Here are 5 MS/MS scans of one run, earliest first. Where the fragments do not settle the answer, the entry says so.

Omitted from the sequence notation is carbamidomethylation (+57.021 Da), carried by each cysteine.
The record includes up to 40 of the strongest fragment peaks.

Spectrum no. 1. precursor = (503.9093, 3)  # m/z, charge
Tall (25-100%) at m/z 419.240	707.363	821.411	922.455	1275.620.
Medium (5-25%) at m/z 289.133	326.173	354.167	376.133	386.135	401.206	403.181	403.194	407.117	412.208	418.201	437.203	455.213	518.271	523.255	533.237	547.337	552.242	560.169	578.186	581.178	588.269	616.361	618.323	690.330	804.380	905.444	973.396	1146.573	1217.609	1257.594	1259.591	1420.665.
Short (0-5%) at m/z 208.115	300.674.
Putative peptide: AYEE[Dehydrated]ITNCKPFR, 60%; alternatively AYE[Dehydrated]EITNCKPFR, 30%
Peak labels, assuming the first:
- 419.240: y3
- 547.337: y4
- 707.363: y5
- 821.411: y6
- 922.455: y7
- 518.271: y8(2+)
- 1146.573: y9
- 1275.620: y10
- 588.269: b5
- 690.330: y5-17
- 804.380: y6-17
- 905.444: y7-17
- 1257.594: y10-18
- 1420.665: y11-18
- 289.133: int CK
- 326.173: int E[Dehydrated]IT
- 354.167: int EE[Dehydrated]I
- 455.213: int EE[Dehydrated]IT

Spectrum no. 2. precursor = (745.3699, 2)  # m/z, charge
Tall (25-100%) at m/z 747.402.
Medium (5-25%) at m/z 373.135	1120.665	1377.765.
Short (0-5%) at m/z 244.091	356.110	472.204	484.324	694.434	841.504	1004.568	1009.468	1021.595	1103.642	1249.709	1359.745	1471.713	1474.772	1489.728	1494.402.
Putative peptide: QVLDNMDIEKER, 40%; alternatively other, 60%
Peak labels:
- 1489.728: parent

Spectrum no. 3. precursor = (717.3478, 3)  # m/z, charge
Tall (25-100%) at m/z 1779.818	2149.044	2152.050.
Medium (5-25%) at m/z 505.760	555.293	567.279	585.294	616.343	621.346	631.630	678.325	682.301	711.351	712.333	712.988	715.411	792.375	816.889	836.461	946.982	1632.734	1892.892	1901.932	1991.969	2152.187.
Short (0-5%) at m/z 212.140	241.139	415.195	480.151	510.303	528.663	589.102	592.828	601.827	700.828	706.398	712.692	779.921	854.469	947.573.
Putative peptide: ASVLFQHRDDWIDN[Deamidated]GFTK, 80%; alternatively other, 20%
Peak labels:
- 567.279: y5
- 682.301: y6
- 1632.734: y13
- 816.889: y13(2+)
- 1779.818: y14
- 1892.892: y15
- 1991.969: y16
- 585.294: b10(2+)
- 678.325: b11(2+)
- 792.375: b13(2+)
- 711.351: parent-18(3+)
- 415.195: int DWI

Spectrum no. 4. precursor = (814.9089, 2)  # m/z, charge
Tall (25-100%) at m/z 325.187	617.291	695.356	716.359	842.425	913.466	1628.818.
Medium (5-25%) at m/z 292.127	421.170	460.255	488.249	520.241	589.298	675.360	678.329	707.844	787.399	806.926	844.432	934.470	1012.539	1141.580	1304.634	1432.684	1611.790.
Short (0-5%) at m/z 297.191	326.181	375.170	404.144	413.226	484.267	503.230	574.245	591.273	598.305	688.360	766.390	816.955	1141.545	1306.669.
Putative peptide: PVQYEVAFPNATHR, 99%
Peak labels:
- 413.226: y3
- 484.267: y4
- 598.305: y5
- 695.356: y6
- 842.425: y7
- 913.466: y8
- 1012.539: y9
- 1141.580: y10
- 1304.634: y11
- 1432.684: y12
- 766.390: y13(2+)
- 325.187: b3
- 488.249: b4
- 617.291: b5
- 716.359: b6
- 787.399: b7
- 934.470: b8
- 678.329: y6-17
- 707.844: y12-18(2+)
- 297.191: a3
- 460.255: a4
- 589.298: a5
- 1628.818: parent
- 292.127: int QY
- 421.170: int QYE
- 520.241: int VQYE

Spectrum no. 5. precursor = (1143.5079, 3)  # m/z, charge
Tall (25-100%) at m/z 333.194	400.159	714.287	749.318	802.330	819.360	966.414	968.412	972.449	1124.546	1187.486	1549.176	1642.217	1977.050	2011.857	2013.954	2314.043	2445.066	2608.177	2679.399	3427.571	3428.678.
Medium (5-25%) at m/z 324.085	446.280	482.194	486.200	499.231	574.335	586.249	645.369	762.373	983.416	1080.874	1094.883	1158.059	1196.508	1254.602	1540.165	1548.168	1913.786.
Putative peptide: NNGNVSYAYMGDGAANQGQVYESFNMAQLWK with an M+1 precursor, 90%
Peak labels:
- 333.194: y2
- 446.280: y3
- 574.335: y4
- 645.369: y5
- 1124.546: y9
- 2013.954: y17
- 2314.043: y21
- 2445.066: y22
- 2608.177: y23
- 400.159: b4
- 499.231: b5
- 586.249: b6
- 749.318: b7
- 983.416: b9
- 2011.857: b20
- 482.194: b5-17
- 966.414: b9-17

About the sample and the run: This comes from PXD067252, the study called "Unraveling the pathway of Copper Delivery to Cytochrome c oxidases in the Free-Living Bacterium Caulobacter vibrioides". The analysed material came from Caulobacter vibrioides NA1000. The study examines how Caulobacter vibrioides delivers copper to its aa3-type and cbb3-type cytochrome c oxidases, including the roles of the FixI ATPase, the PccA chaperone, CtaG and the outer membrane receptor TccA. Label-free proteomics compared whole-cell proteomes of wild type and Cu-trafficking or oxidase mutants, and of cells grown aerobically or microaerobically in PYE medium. Sample details: strain: NA1000; material: whole cells. Protease: trypsin. Acquisition instrument: timsTOF Pro.